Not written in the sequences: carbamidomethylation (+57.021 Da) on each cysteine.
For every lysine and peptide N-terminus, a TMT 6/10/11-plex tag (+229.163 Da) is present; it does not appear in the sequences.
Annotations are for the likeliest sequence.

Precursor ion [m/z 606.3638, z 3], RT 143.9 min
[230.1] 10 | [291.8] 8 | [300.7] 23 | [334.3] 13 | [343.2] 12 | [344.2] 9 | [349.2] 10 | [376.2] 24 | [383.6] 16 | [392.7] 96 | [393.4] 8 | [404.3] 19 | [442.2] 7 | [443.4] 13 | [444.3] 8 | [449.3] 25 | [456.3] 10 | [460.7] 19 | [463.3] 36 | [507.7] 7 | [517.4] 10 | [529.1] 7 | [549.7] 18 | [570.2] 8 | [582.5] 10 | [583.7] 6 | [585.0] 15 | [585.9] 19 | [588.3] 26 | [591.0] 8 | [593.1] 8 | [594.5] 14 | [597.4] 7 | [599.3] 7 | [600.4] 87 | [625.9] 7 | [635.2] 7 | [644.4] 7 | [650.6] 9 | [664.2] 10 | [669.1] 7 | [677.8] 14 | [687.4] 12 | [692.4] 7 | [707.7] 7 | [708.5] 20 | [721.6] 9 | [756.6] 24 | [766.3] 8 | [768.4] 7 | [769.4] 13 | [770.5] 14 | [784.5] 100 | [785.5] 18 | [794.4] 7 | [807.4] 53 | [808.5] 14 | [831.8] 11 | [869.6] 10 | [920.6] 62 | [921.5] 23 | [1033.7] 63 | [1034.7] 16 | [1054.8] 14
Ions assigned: 376.2 y1, 463.3 y2, 300.7 y3++, 687.4 y4, 784.5 y5, 392.7 y5++, 449.3 y6++, 343.2 b1, 708.5 b4, 807.4 b5, 920.6 b6, 460.7 b6++, 1033.7 b7, 517.4 b7++, 677.8 b10++, 721.6 b11++, 669.1 b10-H2O++, 785.5 y5 isotope, 808.5 b5 isotope, 921.5 b6 isotope, 1034.7 b7 isotope
Peptide matches:
1. LSMFVLLPSHSK (confident)
PTMs: only the fixed ones
Error: +0.5 ppm
Intensity explained: 55%
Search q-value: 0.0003
From protein: Serpin B12 (SERPINB12, Q96P63)
Protein positions: 252-263
Protein's organism: Homo sapiens
Precursor neutral mass: 1816.070 Da
Residues whose order the peaks leave open: S2-F4

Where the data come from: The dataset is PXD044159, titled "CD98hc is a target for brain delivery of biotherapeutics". The origin of the sample is Homo sapiens. Digestion was done with trypsin. The spectra come from Orbitrap Fusion, and fragmentation was by CID. MS2 resolution: low (0.5 m/z tolerance).